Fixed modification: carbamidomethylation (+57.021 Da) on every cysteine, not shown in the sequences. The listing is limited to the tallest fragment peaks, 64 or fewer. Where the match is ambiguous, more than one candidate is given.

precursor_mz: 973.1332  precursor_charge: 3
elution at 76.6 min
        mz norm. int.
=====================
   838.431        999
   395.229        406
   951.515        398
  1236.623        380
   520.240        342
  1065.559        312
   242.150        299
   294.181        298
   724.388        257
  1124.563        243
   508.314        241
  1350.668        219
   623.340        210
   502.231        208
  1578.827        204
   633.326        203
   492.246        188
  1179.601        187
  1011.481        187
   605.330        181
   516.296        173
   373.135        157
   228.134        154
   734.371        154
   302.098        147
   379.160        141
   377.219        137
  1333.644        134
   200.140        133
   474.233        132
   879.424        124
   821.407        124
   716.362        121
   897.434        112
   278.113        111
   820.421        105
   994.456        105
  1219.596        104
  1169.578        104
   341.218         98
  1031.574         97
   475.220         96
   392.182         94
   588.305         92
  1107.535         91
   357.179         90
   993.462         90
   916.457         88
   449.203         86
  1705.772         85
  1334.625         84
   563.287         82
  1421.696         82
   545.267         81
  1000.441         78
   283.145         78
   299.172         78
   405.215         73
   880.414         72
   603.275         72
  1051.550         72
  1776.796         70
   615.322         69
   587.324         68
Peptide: AGLYDITYNIAADDANGNNINTDLTFK
Probability correct: 99%
Alternative assignments: none in contention
Formula: C127H193N33O46 | Calculated mass: 2916.3777 Da | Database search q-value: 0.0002 | Source protein: Apolipophorin (PSYICH_LOCUS3168, A0A9P0CET2) | Location: 1592-1618 | Observed mass: 2916.378 Da
Peak assignments: {"internal-NI-CO": 200.140, "internal-NI": 228.134, "b(3)": 242.150, "internal-YN": 278.113, "y(2)": 294.181, "internal-NIA": 299.172, "internal-ADD": 302.098, "internal-AADD": 373.135, "y(3)-H2O": 377.219, "internal-TYN": 379.160, "internal-LYD": 392.182, "y(3)": 395.229, "b(4)": 405.215, "internal-GLYD": 449.203, "a(5)": 492.246, "b(5)-H2O": 502.231, "y(4)": 508.314, "b(5)": 520.240, "y(5)-H2O": 605.330, "y(5)": 623.340, "b(6)": 633.326, "b(7)-H2O": 716.362, "y(6)": 724.388, "b(7)": 734.371, "y(7)-H2O": 820.421, "y(7)-NH3": 821.407, "y(7)": 838.431, "b(8)-H2O": 879.424, "b(8)": 897.434, "y(8)": 951.515, "b(9)-H2O": 993.462, "b(9)-NH3": 994.456, "b(9)": 1011.481, "y(9)": 1065.559, "b(10)-NH3": 1107.535, "b(10)": 1124.563, "y(10)": 1179.601, "y(11)-NH3": 1219.596, "y(11)": 1236.623, "y(12)-NH3": 1333.644, "y(12)": 1350.668, "y(13)": 1421.696, "y(16)-NH3": 1705.772, "y(17)-NH3": 1776.796}

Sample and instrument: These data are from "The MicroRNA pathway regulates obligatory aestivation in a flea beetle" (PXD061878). This sample is of Psylliodes chrysocephalus origin. Sample details: material: whole body, adult females (pool of 4). Proteins were proteolysed with trypsin. Instrument: Q Exactive; fragmentation: HCD.